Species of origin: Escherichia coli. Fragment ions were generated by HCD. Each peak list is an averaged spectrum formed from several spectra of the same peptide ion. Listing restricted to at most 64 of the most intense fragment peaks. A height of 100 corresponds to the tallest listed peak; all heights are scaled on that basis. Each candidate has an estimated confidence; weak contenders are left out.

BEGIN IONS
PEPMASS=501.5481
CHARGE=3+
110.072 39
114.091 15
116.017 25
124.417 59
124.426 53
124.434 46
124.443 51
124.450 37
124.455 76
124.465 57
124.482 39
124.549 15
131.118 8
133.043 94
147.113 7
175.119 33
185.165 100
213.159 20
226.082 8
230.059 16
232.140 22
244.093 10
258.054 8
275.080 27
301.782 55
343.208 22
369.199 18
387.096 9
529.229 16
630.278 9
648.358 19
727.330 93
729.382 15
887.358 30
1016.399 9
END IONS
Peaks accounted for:
110.072: immonium H
133.043: immonium C(cam)
175.119: y1
185.165: a2
213.159: b2
232.140: y2
369.199: y3
529.229: y4
630.278: y5
727.330: y6
887.358: y7
1016.399: y8
First choice: VLC(cam)NEC(cam)PTC(cam)HGR
Est. probability: 99%
Elemental formula: C58H95N21O20S3; Monoisotopic mass: 1501.6224 Da; Bonds covered: 9 of 11; Source protein: Ribonuclease G (rng, P0A9J0); Protein's organism: Escherichia coli; Order taken from the database: V1-L2, C3-N4